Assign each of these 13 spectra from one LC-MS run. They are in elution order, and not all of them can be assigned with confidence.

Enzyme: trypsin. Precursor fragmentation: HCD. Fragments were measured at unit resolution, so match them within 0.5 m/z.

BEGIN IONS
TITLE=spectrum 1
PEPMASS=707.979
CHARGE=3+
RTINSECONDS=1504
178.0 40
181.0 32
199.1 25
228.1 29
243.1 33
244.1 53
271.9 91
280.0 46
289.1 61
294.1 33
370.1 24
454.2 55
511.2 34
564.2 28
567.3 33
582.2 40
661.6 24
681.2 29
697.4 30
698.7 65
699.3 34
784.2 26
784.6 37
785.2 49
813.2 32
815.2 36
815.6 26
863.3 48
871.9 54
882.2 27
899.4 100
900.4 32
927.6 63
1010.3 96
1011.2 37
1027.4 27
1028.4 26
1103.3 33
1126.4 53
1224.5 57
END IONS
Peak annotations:
1224.5: b13
681.2: b14++
863.3: b17++
927.6: b18++
511.2: y4 or b5
Best match: RPGAEPGNEGSTAHSYNQYS
Match confidence: possible, 60%

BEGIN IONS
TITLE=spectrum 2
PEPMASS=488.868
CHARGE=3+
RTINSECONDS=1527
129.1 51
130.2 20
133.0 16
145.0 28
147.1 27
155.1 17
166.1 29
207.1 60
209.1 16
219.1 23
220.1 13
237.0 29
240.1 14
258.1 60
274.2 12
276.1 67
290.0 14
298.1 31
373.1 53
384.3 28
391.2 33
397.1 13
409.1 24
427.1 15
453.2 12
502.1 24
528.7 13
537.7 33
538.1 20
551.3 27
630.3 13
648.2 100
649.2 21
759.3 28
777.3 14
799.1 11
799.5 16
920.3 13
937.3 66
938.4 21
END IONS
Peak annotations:
147.1: y1
276.1: y2
551.3: y4
648.2: y5
777.3: y6
937.3: y7
145.0: b2
409.1: b7++
129.1: y1-H2O
258.1: y2-H2O
630.3: y5-H2O
759.3: y6-H2O
920.3: y7-NH3
274.2: b3-H2O
373.1: b4-H2O or y3-H2O
391.2: b4 or y3
528.7: b9-H2O++ or y8-H2O++
537.7: y8++ or b9++
649.2: y5 iso1
938.4: y7 iso1
Best match: GSFVHC(cam)EPC(cam)DEK
Match confidence: confident, 99%
Elemental formula: C60H89N17O22S2 | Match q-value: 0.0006 | Order not shown by the fragments: G1-S2, F3-H5, C9-D10

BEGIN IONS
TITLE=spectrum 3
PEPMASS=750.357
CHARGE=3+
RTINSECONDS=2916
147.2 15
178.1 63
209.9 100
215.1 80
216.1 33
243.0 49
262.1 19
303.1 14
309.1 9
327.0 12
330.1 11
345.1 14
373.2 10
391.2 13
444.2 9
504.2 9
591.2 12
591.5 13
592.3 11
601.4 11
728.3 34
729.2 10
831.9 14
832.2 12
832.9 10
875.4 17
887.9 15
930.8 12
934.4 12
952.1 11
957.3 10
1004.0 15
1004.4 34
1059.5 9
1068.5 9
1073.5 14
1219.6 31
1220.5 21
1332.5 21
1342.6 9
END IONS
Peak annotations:
147.2: y1
262.1: y2
391.2: y3
504.2: y4
591.2: y5
728.3: y6
875.4: y7
1004.4: y8
1219.6: y10
1332.5: y11
831.9: y14++
1004.0: y17++
1068.5: y18++
243.0: b2
330.1: b3
373.2: y3-H2O
601.4: y10-H2O++
1059.5: y18-H2O++
215.1: a2
887.9: y15-NH3++ or y15-H2O++
729.2: y6 iso1
1220.5: y10 iso1
Best match: IESQEN(deam)SKLSQEFHSLEDK
Match confidence: likely, 80%
Not ruled out: IESQ(deam)ENSKLSQEFHSLEDK (unlikely, 5%); IESQENSKLSQ(deam)EFHSLEDK (unlikely, 5%)
Localization is not certain.

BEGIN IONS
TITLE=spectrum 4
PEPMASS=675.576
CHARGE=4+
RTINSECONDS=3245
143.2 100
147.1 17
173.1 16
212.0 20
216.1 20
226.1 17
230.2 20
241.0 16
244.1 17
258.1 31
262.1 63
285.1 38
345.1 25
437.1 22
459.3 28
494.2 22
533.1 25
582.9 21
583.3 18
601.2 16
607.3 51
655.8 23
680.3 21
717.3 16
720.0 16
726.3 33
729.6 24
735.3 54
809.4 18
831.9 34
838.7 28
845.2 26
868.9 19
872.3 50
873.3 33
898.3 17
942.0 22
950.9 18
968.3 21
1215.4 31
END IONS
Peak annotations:
147.1: y1
262.1: y2
607.3: y5
735.3: y6
872.3: y7
494.2: y8++
1215.4: y10
950.9: y16++
680.3: y17+++
258.1: b2
244.1: y2-H2O
717.3: y6-H2O
720.0: y12-H2O++
942.0: y16-H2O++
143.2: a1
230.2: a2
655.8: y11-H2O++ or b16+++
873.3: y7 iso1
Best match: (cam)-LSQEFHSLEDKLDLDHKSEEDK
Match confidence: unlikely, 35%

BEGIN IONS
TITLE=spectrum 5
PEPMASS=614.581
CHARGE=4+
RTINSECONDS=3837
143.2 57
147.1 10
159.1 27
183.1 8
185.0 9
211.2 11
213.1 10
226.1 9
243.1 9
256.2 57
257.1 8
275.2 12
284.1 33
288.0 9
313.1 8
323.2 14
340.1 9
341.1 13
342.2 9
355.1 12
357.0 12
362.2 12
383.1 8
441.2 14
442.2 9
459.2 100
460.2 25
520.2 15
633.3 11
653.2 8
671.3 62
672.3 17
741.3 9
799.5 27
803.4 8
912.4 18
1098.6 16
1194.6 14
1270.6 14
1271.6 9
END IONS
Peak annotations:
147.1: y1
275.2: y2
362.2: y3
459.2: y4
671.3: y6
799.5: y7
912.4: y8
1098.6: y9
1270.6: y11
284.1: b2
803.4: b6
441.2: y4-H2O
653.2: y6-H2O
143.2: a1
256.2: a2
159.1: Imm-W
460.2: y4 iso1
672.3: y6 iso1
1271.6: y11 iso1
Best match: (cam)-LLNNKYPDAVATWLKPDPSQK
Match confidence: likely, 70%

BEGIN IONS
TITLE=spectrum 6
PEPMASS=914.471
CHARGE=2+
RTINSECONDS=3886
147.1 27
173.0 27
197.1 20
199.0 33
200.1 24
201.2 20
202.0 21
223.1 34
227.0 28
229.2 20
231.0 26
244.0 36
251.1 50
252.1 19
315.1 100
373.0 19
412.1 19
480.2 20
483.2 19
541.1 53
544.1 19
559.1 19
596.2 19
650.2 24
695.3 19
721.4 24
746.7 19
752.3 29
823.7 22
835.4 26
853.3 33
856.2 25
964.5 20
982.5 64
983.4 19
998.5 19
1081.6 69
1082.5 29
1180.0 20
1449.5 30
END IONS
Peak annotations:
559.1: y5
251.1: b2
752.3: b7
853.3: b8
982.5: b9
1081.6: b10
227.0: y2-H2O
835.4: b8-H2O
964.5: b9-H2O
223.1: a2
541.1: b10++ or y5-H2O
983.4: b9 iso1
1082.5: b10 iso1
Best match: HLALSTETEVSTAQDIL
Match confidence: probable, 90%
Elemental formula: C78H130N20O30 | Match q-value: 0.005 | Order not shown by the fragments: H1-L2, A3-E7, S11-T12, A13-L17

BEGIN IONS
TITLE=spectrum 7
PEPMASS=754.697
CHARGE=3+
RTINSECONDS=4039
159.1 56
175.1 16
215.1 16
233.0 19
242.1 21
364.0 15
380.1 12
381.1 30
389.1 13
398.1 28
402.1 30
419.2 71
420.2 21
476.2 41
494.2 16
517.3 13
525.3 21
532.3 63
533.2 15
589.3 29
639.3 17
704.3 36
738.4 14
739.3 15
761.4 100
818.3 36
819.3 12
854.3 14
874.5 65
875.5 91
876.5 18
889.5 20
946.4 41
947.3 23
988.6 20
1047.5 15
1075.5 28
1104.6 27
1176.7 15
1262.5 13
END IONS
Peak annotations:
175.1: y1
419.2: y3
532.3: y4
704.3: y6
761.4: y7
889.5: y8
946.4: y9
1047.5: y10
1104.6: y11
1262.5: y13
398.1: b3
639.3: b5
738.4: b6
380.1: b3-H2O
494.2: b4-NH3
381.1: b3-NH3 or y7++
420.2: y3 iso1
533.2: y4 iso1
947.3: y9 iso1
Best match: NPE(cam)LQVDFGTGTGQGGDIPFR
Match confidence: possible, 45%
Not ruled out: (cam)-NPELQVDFGTGTGQGGDIPFR (unlikely, 25%)
Localization is not certain.

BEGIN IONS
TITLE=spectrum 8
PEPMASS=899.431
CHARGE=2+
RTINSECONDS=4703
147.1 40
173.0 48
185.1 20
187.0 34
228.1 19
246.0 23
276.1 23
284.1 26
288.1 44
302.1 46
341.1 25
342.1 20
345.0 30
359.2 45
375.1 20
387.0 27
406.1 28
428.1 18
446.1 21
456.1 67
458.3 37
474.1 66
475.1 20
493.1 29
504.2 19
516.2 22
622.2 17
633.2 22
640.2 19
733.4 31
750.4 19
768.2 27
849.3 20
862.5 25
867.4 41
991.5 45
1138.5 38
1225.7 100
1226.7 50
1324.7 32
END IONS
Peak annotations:
147.1: y1
246.0: y2
359.2: y3
458.3: y4
733.4: y6
862.5: y7
991.5: y8
1138.5: y9
1225.7: y10
1324.7: y11
173.0: b2
288.1: b3
345.0: b4
474.1: b5
228.1: y2-H2O
341.1: y3-H2O
456.1: b5-H2O
446.1: a5
475.1: b5 iso1
1226.7: y10 iso1
Best match: N(deam)GDGEVSFEEFQVLVK
Match confidence: confident, 98%
Elemental formula: C80H120N18O29 | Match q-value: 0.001 | Order not shown by the fragments: N1-G2, F11-Q12

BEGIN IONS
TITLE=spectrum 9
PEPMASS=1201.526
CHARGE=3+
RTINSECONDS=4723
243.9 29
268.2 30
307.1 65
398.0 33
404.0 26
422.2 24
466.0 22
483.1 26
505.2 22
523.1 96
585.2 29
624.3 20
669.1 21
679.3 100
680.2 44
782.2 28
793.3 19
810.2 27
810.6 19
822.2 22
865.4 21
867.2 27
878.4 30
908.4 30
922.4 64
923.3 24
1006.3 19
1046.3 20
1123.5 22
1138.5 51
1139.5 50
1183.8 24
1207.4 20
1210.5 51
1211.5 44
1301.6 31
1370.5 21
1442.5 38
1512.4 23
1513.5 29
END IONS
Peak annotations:
307.1: y2
422.2: y3
523.1: y4
679.3: y6
865.4: y7
922.4: y8
1123.5: y10
1210.5: y11
1370.5: y12
398.0: b4
1138.5: b10
1301.6: b11
1046.3: b19++
505.2: y4-H2O
483.1: a5
810.6: b14++ or b7
680.2: y6 iso1
923.3: y8 iso1
1211.5: y11 iso1
Best match: (cam)-GEGPIWLDNVYC(cam)TGGEATLAAC(cam)SSNGWGVTDC(cam)K
Match confidence: unlikely, 15%
Not ruled out: GE(cam)GPIWLDNVYC(cam)TGGEATLAAC(cam)SSNGWGVTDC(cam)K (unlikely, 10%)
Localization is not certain.

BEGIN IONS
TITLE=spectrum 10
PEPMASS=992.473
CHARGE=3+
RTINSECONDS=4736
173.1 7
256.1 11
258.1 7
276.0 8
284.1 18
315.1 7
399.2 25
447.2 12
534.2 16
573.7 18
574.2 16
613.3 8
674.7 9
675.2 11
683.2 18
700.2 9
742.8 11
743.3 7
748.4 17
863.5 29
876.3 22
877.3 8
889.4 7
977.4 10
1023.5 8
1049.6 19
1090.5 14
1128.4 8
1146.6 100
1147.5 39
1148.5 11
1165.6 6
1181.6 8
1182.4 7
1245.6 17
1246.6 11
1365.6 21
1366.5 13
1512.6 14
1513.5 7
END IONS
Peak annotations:
447.2: y4
534.2: y5
748.4: y7
863.5: y8
1049.6: y9
1146.6: y10
573.7: y10++
315.1: b3
1245.6: y11 or y21++
1147.5: y10 iso1
Best match: (cam)-AEGNGNMHITLC(cam)DFIVPWDTLSATQK
Match confidence: unlikely, 30%

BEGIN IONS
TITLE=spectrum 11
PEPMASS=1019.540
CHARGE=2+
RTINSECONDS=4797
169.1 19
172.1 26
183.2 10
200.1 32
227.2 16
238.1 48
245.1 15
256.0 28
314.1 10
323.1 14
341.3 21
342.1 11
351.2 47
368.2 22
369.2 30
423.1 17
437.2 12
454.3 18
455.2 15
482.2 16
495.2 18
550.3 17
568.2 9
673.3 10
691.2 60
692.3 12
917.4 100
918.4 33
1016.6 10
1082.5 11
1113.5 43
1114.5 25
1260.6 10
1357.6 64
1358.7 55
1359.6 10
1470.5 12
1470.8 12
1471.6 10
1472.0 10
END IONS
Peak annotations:
495.2: y4
691.2: y6
917.4: y8
1016.6: y9
1113.5: y10
1260.6: y11
1357.6: y12
1470.8: y13
200.1: b2
368.2: b4
455.2: b5
568.2: b6
673.3: y6-H2O
437.2: b5-H2O
550.3: b6-H2O
172.1: a2
692.3: y6 iso1
918.4: y8 iso1
1114.5: y10 iso1
1358.7: y12 iso1
1471.6: y13 iso1
Best match: (cam)-AAPASILPFPVPEPVTSC(cam)K
Match confidence: possible, 55%

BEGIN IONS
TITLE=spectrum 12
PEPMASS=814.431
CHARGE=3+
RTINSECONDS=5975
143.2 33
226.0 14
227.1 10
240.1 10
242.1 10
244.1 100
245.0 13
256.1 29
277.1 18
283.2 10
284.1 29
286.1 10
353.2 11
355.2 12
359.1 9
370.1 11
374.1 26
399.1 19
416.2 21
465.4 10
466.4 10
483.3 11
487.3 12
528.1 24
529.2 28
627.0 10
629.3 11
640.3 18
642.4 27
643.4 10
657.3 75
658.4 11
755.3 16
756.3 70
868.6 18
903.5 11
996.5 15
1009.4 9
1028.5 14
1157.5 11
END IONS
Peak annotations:
244.1: y2
359.1: y3
416.2: y4
529.2: y5
642.4: y6
755.3: y7
868.6: y8
996.5: y9
284.1: b2
399.1: b3
528.1: b4
657.3: b5
756.3: b6
903.5: b7
143.2: a1
256.1: a2
629.3: a5
643.4: y6 iso1
658.4: b5 iso1
Best match: (cam)-ILDEEVFEGDIQQLLIIGDPK
Match confidence: likely, 75%

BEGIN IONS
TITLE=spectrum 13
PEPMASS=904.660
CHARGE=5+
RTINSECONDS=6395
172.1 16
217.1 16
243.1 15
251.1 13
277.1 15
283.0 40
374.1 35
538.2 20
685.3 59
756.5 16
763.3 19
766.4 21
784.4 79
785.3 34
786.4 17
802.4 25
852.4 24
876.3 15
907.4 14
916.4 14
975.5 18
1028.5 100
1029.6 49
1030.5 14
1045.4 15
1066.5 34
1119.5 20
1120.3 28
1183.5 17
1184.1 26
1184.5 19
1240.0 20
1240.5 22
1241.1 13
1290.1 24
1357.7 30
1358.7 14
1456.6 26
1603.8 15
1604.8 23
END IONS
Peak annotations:
1028.5: y8
1357.7: y11
1456.6: y12
1603.8: y13
802.4: y13++
916.4: y15++
1184.1: y19++
1240.5: y20++
1290.1: y21++
1604.8: y26++
251.1: b2
538.2: b5
685.3: b6
784.4: b7
1066.5: b10
766.4: b7-H2O
756.5: a7
1119.5: y27+++ or y18++
785.3: b7 iso1
1029.6: y8 iso1
1358.7: y11 iso1
Best match: LHTDAFVPGQPFELQFLVLENEYQVFVNSKPIC(cam)QFAHR picked at isotope +1
Match confidence: likely, 70%
Not ruled out: LHTDAFVPGQPFELQFLVLENEYQ(deam)VFVNSKPIC(cam)QFAHR (unlikely, 5%); LHTDAFVPGQPFELQFLVLEN(deam)EYQVFVNSKPIC(cam)QFAHR (unlikely, 5%)